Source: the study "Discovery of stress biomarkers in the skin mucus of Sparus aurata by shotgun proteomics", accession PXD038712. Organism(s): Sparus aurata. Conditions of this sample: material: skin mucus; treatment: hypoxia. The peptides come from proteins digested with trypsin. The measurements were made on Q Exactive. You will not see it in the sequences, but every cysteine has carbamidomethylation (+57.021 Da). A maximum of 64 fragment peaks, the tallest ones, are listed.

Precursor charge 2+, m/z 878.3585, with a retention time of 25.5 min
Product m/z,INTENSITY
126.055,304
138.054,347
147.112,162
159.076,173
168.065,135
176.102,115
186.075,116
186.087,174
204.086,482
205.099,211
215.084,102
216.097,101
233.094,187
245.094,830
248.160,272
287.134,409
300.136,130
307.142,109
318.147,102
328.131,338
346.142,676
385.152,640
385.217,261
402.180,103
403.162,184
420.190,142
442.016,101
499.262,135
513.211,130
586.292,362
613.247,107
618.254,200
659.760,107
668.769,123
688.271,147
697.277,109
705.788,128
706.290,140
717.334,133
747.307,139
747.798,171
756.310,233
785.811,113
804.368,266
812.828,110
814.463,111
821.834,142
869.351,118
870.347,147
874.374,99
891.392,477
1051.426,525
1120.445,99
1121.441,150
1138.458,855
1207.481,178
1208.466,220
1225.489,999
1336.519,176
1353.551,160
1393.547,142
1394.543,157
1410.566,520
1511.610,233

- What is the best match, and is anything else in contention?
  1) [Acetyl]-AMTGQSSCSSMSNHTK, 99%

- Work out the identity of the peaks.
  y1: 147.112
int(TG): 159.076
int(GQ): 186.087
int(MT-CO): 205.099
int(MT-H2O): 215.084
int(QS): 216.097
int(MT): 233.094
b2: 245.094
y2: 248.160
int(TGQ): 287.134
a3: 318.147
b3-H2O: 328.131
b3: 346.142
b4-H2O: 385.152
y3: 385.217
b4: 403.162
y4: 499.262
b5-H2O: 513.211
y5: 586.292
y11++: 613.247
b6: 618.254
y12-NH3++: 668.769
y13-NH3++: 697.277
y13++: 705.788
y13++ iso1: 706.290
y6: 717.334
y14-H2O++: 747.307
y14-NH3++: 747.798
y14++: 756.310
y7: 804.368
y15-H2O++: 812.828
y15++: 821.834
prec-H2O++: 869.351
y8-NH3: 874.374
y8: 891.392
y9: 1051.426
y10-H2O: 1120.445
y10-NH3: 1121.441
y10: 1138.458
y11-H2O: 1207.481
y11-NH3: 1208.466
y11: 1225.489
y12-NH3: 1336.519
y12: 1353.551
y13-NH3: 1393.547
y13-NH3 iso1: 1394.543
y13: 1410.566
y14: 1511.610

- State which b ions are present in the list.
  b2, b3, b4 and b6.

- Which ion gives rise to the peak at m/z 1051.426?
  m/z 1051.426 is identified as y9, representing the last 9 residues (CSSMSNHTK), charge 1+.

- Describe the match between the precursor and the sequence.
  Calc. m/z 878.3584, error +0.1 ppm.

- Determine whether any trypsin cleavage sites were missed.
  It has none.